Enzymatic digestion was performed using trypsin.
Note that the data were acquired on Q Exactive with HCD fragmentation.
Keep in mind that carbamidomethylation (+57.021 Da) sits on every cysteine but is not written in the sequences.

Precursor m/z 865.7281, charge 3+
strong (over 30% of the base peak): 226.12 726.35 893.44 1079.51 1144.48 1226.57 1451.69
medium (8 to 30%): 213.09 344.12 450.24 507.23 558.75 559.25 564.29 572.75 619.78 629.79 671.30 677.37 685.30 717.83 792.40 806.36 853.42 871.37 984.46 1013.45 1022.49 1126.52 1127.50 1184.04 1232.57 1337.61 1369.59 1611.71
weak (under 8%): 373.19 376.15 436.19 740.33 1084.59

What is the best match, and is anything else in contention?
* MPDYINHICPQFGETDINFQR [99%]

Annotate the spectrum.
213.09: internal PD
226.12: internal PQ
344.12: b3
373.19: internal PQF
376.15: internal PDY
436.19: b7^2
450.24: y3
559.25: internal PQFGE
564.29: y4
572.75: b9^2
677.37: y5
685.30: b11^2
717.83: y12-17^2
726.35: y12^2
740.33: internal PDYINH
792.40: y6
806.36: y13^2
871.37: b7
893.44: y7
984.46: b8
1022.49: y8
1079.51: y9
1126.52: y18^2
1144.48: b9
1184.04: y19^2
1226.57: y10
1232.57: y20^2
1337.61: y11-17
1369.59: b11
1451.69: y12
1611.71: y13